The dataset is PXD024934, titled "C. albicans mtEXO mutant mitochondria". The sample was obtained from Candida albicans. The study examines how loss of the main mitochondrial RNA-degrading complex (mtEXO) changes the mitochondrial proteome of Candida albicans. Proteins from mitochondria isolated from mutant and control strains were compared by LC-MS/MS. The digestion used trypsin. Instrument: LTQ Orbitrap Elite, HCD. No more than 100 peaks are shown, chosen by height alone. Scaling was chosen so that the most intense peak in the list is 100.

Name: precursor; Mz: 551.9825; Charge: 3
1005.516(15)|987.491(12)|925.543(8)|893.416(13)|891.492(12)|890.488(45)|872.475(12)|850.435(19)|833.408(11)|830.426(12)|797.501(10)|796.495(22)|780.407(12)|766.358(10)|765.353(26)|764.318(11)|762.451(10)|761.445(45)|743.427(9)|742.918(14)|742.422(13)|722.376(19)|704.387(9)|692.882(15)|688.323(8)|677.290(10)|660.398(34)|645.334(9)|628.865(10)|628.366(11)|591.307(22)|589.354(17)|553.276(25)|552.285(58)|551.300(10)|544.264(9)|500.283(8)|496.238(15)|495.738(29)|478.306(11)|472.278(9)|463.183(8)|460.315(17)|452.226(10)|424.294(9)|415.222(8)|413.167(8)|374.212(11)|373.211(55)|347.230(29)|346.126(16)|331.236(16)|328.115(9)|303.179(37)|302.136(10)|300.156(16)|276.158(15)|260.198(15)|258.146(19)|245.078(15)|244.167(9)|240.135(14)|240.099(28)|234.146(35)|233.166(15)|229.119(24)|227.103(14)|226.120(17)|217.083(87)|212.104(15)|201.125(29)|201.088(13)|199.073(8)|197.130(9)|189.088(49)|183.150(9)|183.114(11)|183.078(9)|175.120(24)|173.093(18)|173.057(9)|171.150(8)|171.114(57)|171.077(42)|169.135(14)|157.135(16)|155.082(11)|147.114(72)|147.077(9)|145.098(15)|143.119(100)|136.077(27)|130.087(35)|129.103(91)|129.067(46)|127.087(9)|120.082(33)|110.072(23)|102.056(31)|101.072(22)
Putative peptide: AVVEAMKEPVKVPEK - very strong
Monoisotopic mass: 1652.9171 Da; Matched intensity: 30%; Backbone bonds with an ion: 9 of 14; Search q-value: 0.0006; Species: Candida albicans; Neutral mass: 1652.926 Da
Fragment annotation:
ion	m/z
y_1	147.114
y_2	276.158
y_3	373.211
y_4	472.278
y_7	796.495
y_8	925.543
y_11++	628.366
y_12++	692.882
y_13++	742.422
b_2	171.114
y_1-H2O	129.103
y_1-NH3	130.087
y_2-H2O	258.146
a_2	143.119
VEA internal	300.156
PVKV internal	424.294
immonium E	102.056
y_3 isotope	374.212
y_11++ isotope	628.865
y_13++ isotope	742.918
y_7 isotope	797.501